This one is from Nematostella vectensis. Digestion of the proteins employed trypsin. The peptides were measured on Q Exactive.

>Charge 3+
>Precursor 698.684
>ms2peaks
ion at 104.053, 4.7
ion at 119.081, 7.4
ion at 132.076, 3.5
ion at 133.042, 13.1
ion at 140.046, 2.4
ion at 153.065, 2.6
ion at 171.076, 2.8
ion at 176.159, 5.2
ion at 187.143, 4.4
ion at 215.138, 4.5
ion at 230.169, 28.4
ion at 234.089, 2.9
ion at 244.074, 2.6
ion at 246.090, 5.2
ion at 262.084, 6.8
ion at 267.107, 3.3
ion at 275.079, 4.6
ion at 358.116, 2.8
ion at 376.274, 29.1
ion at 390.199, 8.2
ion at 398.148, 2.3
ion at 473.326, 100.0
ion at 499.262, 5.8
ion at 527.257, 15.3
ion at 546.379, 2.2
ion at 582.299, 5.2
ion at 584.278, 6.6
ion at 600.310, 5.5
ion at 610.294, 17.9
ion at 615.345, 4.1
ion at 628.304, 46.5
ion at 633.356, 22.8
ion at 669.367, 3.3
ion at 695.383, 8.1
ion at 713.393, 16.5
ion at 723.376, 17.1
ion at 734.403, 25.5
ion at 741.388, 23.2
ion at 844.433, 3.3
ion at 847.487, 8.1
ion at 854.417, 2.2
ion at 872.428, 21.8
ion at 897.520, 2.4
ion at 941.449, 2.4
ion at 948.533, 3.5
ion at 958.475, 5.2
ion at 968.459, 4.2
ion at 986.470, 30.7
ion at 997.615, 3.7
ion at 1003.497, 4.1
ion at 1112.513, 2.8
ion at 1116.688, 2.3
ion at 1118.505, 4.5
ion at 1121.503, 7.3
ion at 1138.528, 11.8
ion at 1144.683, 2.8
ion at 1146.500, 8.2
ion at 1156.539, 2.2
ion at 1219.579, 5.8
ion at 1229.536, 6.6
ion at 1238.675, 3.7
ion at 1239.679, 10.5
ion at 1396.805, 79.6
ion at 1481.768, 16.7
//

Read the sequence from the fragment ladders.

Precursor: m/z 698.684; charge: 3+; neutral mass: 2093.030 Da.

For the y series, read from the C-terminus and start from water plus a proton (19.018):
y1 376.274: +357.256 = K(+229.16)
y2 473.326: +97.052 = P
y3 633.356: +160.030 = C(+57.02)
y4 734.403: +101.047 = T
y5 847.487: +113.084 = L/I
y6 948.533: +101.046 = T
End of the y ladder to MH+: 1145.50 = a gap, left open

Starting from a proton (1.007), the b series reads from the N-terminus:
b1 390.199: +389.192 = C(+57.02) with the terminal +229.16
b2 527.257: +137.058 = H
b3 628.304: +101.047 = T
b4 741.388: +113.084 = L/I
b5 872.428: +131.040 = M
b6 986.470: +114.042 = N
b7 1146.500: +160.030 = C(+57.02)

It matches [TMT6plex]-C[Carbamidomethyl]HTIMNC[Carbamidomethyl]TLTC[Carbamidomethyl]PK[TMT6plex], which is 2093.030 Da by calculation. Note that the steps do not separate L from I.

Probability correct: 99%
Fragment ions: 473.33 [y2], 628.30 [b3], 986.47 [b6], 376.27 [y1], 230.17 [whole tag], 734.40 [y4], 741.39 [b4], 633.36 [y3], 872.43 [b5], 610.29 [b3-H2O], 723.38 [b4-H2O], 713.39 [a4], 527.26 [b2], 133.04 [imm(C(cam))], 390.20 [b1], 1146.50 [b7], 847.49 [y5], 262.08 [C[Carbamidomethyl]T internal], 1229.54 [b8-H2O], 499.26 [a2], 600.31 [a3], 246.09 [MN internal], 958.48 [a6], 104.05 [imm(M)], 275.08 [NC[Carbamidomethyl] internal], 1118.51 [a7], 215.14 [TI internal], 187.14 [TI-CO internal], 968.46 [b6-H2O], 615.35 [y3-H2O], 948.53 [y6], 844.43 [a5], 234.09 [C[Carbamidomethyl]T-CO internal], 244.07 [C[Carbamidomethyl]T-H2O internal], 854.42 [b5-H2O]